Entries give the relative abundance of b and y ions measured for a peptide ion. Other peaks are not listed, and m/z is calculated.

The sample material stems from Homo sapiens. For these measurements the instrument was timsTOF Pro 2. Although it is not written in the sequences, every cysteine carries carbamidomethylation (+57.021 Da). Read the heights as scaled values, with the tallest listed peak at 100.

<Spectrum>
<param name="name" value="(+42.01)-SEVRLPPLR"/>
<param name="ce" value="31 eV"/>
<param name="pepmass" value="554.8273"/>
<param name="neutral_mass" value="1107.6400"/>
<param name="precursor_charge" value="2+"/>
<masses>358.16 385.26 482.31 514.26 595.39 627.35 934.54</masses>
<heights>18 16 100 81 71 81 69</heights>
<ion>"b3" "y3" "y4" "b4" "y5" "b5" "b8"</ion>
</Spectrum>

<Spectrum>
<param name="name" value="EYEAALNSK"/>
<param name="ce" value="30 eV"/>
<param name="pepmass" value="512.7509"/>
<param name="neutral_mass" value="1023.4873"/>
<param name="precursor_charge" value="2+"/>
<masses>234.14 293.11 348.19 422.16 461.27 532.31 603.35 732.39 895.45</masses>
<heights>19 10 98 34 46 100 98 46 36</heights>
<ion>"y2" "b2" "y3" "b3" "y4" "y5" "y6" "y7" "y8"</ion>
</Spectrum>

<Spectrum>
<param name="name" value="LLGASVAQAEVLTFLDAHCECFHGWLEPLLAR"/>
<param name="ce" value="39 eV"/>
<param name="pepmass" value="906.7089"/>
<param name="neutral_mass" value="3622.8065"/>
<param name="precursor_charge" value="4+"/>
<masses>227.18 284.20 355.23 442.27 499.30 541.33 569.38 596.34 698.42 740.43 749.88 811.50 940.51 962.95 997.58 1055.98 1112.52 1186.06 1236.58 1293.12 1342.66 1407.16 1407.18 1442.70 1506.73 1542.25 1627.80</masses>
<heights>68 86 66 96 16 53 72 54 15 34 72 30 30 53 27 78 100 14 73 85 14 14 32 38 35 30 14</heights>
<ion>"b2" "b3" "b4" "b5" "y8²⁺" "b6" "y5" "y10²⁺" "y6" "b8" "y12²⁺" "y7" "b10" "y15²⁺" "y8" "y17²⁺" "y18²⁺" "y19²⁺" "y20²⁺" "y21²⁺" "y22²⁺" "b25²⁺" "y23²⁺" "y24²⁺" "y25²⁺" "y26²⁺" "y13"</ion>
</Spectrum>

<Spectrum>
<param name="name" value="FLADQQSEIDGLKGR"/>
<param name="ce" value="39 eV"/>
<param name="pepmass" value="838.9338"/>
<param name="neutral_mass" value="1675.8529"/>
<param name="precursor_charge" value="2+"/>
<masses>232.14 261.16 332.20 360.24 447.22 473.32 530.34 575.28 645.37 703.34 758.45 887.49 919.42 974.53 1032.50 1102.59 1147.53 1204.55 1230.64 1345.67 1416.71</masses>
<heights>30 24 17 100 27 9 63 16 30 14 14 6 9 35 7 25 21 33 16 14 8</heights>
<ion>"y2" "b2" "b3" "y3" "b4" "y4" "y5" "b5" "y6" "b6" "y7" "y8" "b8" "y9" "b9" "y10" "b10" "b11" "y11" "y12" "y13"</ion>
</Spectrum>

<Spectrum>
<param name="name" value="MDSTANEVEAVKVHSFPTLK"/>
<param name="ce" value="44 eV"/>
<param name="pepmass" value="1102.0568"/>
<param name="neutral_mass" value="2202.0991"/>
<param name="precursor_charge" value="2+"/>
<masses>458.30 692.40 829.46 928.53 1056.62 1226.73</masses>
<heights>65 100 44 87 75 21</heights>
<ion>"y4" "y6" "y7" "y8" "y9" "y11"</ion>
</Spectrum>

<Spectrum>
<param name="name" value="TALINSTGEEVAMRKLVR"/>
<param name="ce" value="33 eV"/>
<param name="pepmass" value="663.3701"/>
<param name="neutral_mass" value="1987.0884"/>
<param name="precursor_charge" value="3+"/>
<masses>286.18 399.26 486.81 551.33 615.85 644.36 694.89 701.38 738.40 795.43 801.42 851.97 873.55 908.51 944.03 1101.66</masses>
<heights>16 29 12 22 6 33 17 29 23 100 14 45 7 32 43 8</heights>
<ion>"b3" "b4" "y8²⁺" "y9²⁺" "y10²⁺" "y11²⁺" "y12²⁺" "b7" "y13²⁺" "y14²⁺" "b15²⁺" "y15²⁺" "y7" "y16²⁺" "y17²⁺" "y9"</ion>
</Spectrum>

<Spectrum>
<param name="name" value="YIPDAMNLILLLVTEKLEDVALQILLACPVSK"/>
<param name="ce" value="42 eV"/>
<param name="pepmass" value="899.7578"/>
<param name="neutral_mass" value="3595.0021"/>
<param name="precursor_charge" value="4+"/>
<masses>333.21 374.21 430.27 590.30 661.33 774.42 887.50 1128.64 1226.71 1312.77</masses>
<heights>50 60 60 60 24 55 55 50 100 74</heights>
<ion>"y3" "b3" "y4" "y5" "y6" "y7" "y8" "y10" "y22²⁺" "y12"</ion>
</Spectrum>

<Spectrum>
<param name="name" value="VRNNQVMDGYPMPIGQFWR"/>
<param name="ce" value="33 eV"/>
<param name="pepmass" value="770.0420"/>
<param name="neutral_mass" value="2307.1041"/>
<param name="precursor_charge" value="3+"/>
<masses>306.66 356.20 361.20 421.72 452.25 484.26 507.74 508.27 517.77 566.29 589.27 612.32 636.33 637.80 647.82 676.33 693.35 711.39 799.37 806.43 842.43 903.48 957.46 974.46 1014.48 1034.52 1131.58 1177.54 1294.64 1351.66 1405.64</masses>
<heights>17 24 10 27 100 27 37 12 19 37 10 10 5 30 17 9 65 25 27 27 22 22 11 9 43 26 54 33 5 9 13</heights>
<ion>"b5²⁺" "b6²⁺" "y2" "b7²⁺" "y7²⁺" "b4" "b9²⁺" "y3" "y8²⁺" "y9²⁺" "b10²⁺" "b5" "y4" "b11²⁺" "y10²⁺" "y11²⁺" "y5" "b6" "y13²⁺" "y6" "b7" "y7" "b8" "b17²⁺" "b9" "y8" "y9" "b10" "y10" "y11" "b12"</ion>
</Spectrum>

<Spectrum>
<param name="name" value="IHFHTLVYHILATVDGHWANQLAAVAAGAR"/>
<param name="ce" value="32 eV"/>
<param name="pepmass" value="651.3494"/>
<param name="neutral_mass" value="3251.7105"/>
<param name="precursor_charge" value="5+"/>
<masses>251.15 303.18 374.21 445.25 544.32 615.36 631.35 686.39 687.89 1298.70</masses>
<heights>100 9 10 32 41 18 21 10 9 19</heights>
<ion>"b2" "y3" "y4" "y5" "y6" "y7" "b10²⁺" "y8" "b11²⁺" "y13"</ion>
</Spectrum>